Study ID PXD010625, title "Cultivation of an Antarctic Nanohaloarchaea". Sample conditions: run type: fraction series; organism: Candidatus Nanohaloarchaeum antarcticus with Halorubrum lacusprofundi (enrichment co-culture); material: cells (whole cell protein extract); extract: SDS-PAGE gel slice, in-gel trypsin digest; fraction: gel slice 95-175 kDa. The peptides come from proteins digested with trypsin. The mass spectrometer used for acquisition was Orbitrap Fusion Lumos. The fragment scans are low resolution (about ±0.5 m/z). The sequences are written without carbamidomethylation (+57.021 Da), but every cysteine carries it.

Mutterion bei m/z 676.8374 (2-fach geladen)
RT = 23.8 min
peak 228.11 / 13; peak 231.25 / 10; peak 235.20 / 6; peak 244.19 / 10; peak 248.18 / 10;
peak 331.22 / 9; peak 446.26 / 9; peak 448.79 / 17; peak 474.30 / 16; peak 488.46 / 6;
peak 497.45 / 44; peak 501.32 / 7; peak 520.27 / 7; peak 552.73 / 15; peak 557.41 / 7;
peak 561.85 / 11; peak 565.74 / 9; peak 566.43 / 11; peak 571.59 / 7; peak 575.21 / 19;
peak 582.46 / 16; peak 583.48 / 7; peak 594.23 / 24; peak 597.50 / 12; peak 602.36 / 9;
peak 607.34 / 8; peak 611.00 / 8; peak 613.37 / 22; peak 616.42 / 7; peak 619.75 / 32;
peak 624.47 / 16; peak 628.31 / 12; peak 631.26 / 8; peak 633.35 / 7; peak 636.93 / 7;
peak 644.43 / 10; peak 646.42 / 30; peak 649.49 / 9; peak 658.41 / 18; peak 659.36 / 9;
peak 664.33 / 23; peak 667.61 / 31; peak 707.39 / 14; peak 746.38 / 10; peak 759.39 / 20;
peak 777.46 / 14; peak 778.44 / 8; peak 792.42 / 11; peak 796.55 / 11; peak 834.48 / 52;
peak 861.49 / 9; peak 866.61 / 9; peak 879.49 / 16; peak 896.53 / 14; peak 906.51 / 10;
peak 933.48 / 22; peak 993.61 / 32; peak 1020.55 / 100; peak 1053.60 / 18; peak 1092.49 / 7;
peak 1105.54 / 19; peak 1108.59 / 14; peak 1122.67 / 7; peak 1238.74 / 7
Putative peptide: TEEPHIATPETK (very strong)
PTMs: none | Chemical formula: C58H93N15O22 | Theoretical neutral mass: 1351.6620 Da | Precursor mass error: -1.3 ppm | Intensity explained: 37% | Measured neutral mass: 1351.660 Da | Residues whose order the peaks leave open: T1-E2, P9-E10, T11-K12
Peak labels: y9(2+) = 497.45, y9 = 993.61, precursor-H2O(2+) = 667.61, y6 = 646.42, b5 = 594.23, y7 = 759.39, b10 = 1105.54, y5 = 575.21, y8(2+) = 448.79, y4 = 474.30, b8 = 879.49, b6 = 707.39, y8 = 896.53, y10(2+) = 561.85, y2 = 248.18, b2 or y2-NH3 = 231.25, b8-H2O = 861.49, b7 = 778.44, y10 = 1122.67, y5-H2O = 557.41, y9-H2O(2+) = 488.46